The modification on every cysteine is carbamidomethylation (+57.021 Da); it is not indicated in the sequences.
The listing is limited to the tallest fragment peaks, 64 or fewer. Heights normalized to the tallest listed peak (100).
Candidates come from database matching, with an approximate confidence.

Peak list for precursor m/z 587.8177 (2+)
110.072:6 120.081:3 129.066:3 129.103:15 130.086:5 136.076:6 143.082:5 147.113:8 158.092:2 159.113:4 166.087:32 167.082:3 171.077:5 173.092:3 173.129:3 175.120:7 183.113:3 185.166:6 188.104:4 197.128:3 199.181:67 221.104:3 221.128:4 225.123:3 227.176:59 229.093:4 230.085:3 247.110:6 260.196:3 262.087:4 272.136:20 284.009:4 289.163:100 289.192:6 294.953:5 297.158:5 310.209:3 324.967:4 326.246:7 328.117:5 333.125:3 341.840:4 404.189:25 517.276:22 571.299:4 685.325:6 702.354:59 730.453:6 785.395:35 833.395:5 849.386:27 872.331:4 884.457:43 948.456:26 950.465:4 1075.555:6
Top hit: ILVM[Oxidation]NALDNR, probability 99%
Mods: oxidation on M4; Calculated monoisotopic mass: 1173.6176 Da; Explained intensity: 72%; Protein: SUMO-activating enzyme subunit 2 (UBA2, Q9UBT2); Taxon: Homo sapiens; Observed mass: 1173.621 Da; Residues the ladder does not order: N5-A6
Fragment annotation: y1-NH3 at 158.092, y1 at 175.120, a2 at 199.181, b2 at 227.176, int. VM[Oxidation] at 247.110, int. M[Oxidation]N at 262.087, y2-NH3 at 272.136, y2 at 289.163, b3 at 326.246, int. M[Oxidation]NA at 333.125, y3 at 404.189, y4 at 517.276, y6-NH3 at 685.325, y6 at 702.354, y7-CH4SO at 785.395, y7 at 849.386, y8-CH4SO at 884.457, y8 at 948.456

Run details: The sample was sourced from Homo sapiens. Fragment ions were generated by HCD.